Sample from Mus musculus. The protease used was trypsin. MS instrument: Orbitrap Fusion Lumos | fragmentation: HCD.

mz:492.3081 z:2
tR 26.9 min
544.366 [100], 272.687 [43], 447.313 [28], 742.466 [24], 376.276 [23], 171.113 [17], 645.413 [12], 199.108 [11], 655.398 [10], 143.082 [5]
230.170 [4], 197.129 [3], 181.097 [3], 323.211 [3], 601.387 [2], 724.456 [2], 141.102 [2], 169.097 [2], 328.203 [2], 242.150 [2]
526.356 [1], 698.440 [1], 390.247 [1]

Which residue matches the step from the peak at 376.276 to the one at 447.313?
The separation is 71.037, consistent with alanine (A) at residue mass 71.037.

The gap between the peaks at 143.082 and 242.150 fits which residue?
The spacing of 99.068 matches valine (V), whose residue mass is 99.068.

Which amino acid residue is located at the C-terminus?
K, that is, lysine.

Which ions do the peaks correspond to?
141.102  int(PA-CO)
143.082  b2
169.097  int(PA)
171.113  int(AV)
181.097  int(PT-H2O)
197.129  int(VP)
199.108  int(PT)
230.170  whole tag
242.150  b3
323.211  y4++
376.276  y1
447.313  y2
526.356  y3-H2O
544.366  y3
645.413  y4
724.456  y5-H2O
742.466  y5

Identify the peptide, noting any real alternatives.
AAVPTPAK[+229.1629] (secure)

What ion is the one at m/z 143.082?
Identity of m/z 143.082: b2 - the first 2 residues (AA), charge 1+.

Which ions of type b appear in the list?
b2 and b3.

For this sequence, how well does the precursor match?
Expected m/z 492.3080; deviation +0.2 ppm.